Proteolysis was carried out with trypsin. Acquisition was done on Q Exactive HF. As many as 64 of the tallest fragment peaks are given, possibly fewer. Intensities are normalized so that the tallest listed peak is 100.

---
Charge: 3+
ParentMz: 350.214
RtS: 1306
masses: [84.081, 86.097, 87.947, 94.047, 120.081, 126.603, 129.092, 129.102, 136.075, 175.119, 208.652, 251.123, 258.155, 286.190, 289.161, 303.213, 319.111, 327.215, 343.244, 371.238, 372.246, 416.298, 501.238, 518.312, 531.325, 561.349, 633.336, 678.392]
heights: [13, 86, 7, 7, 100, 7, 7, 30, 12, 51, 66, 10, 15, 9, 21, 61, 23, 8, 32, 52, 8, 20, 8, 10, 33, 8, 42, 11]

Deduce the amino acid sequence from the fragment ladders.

From precursor m/z 350.214 and charge 3+, the neutral mass comes to 1047.620 Da.

y series, read from the C-terminus, beginning at water plus a proton (19.018):
y1 175.119: +156.101 = R
y2 303.213: +128.094 = K
y3 416.298: +113.085 = L/I
y4 531.325: +115.027 = D
y5 678.392: +147.067 = F
Taking the last y ion from MH+ leaves 370.24 = an unassigned stretch

b series | from N-terminus | start H+ (1.007):
b2 258.155: +257.148 = possibly E + K, or R + T (order not shown)
b3 371.238: +113.083 = L/I
b4 518.312: +147.074 = F
b5 633.336: +115.024 = D
MH+ minus water minus the last b ion: 397.28 = an unassigned stretch

Putting the steps together: [gap 257.148]LFDLKR. This is not a full sequence. L stands for leucine or isoleucine, which have the same mass.

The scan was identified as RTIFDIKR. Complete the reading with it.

257.148 = RT (calculated 257.149)
Calculated mass 1047.619 Da; observed 1047.620 Da.

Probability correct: 0.99
Annotation: 84.081 -> imm(K-NH3); 86.097 -> imm(L/I); 120.081 -> imm(F); 175.119 -> y1; 208.652 -> y3++; 258.155 -> b2; 286.190 -> y2-NH3; 303.213 -> y2; 343.244 -> a3; 371.238 -> b3; 416.298 -> y3; 518.312 -> b4; 531.325 -> y4; 633.336 -> b5; 678.392 -> y5